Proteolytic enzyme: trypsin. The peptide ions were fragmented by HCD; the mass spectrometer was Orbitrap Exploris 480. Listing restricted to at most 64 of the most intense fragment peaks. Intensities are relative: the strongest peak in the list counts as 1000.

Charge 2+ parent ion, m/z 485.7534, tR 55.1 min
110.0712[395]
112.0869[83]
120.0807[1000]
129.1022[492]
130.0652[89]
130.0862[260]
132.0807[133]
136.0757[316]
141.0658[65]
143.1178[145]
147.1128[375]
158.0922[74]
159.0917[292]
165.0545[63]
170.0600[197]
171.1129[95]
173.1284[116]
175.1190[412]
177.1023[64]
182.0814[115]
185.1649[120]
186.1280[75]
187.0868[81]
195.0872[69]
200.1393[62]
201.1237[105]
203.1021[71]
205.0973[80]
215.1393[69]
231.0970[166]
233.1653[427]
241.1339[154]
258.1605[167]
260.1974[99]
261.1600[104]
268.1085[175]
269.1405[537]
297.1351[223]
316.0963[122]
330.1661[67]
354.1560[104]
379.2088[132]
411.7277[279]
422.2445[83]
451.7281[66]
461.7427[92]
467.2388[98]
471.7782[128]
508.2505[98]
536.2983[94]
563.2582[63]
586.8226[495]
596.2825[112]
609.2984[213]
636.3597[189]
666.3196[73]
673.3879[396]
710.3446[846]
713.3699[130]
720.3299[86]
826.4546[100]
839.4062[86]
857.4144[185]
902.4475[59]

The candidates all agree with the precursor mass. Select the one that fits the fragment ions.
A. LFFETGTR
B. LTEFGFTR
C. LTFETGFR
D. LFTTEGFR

Option D: LFTTEGFR.

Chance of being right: 99%
Ions assigned: immonium R-NH3 112.0869, immonium F 120.0807, y1-NH3 158.0922, y1 175.1190, a2 233.1653, b2 261.1600, y3 379.2088, y4 508.2505, y5 609.2984, y6 710.3446, y7-H2O 839.4062, y7 857.4144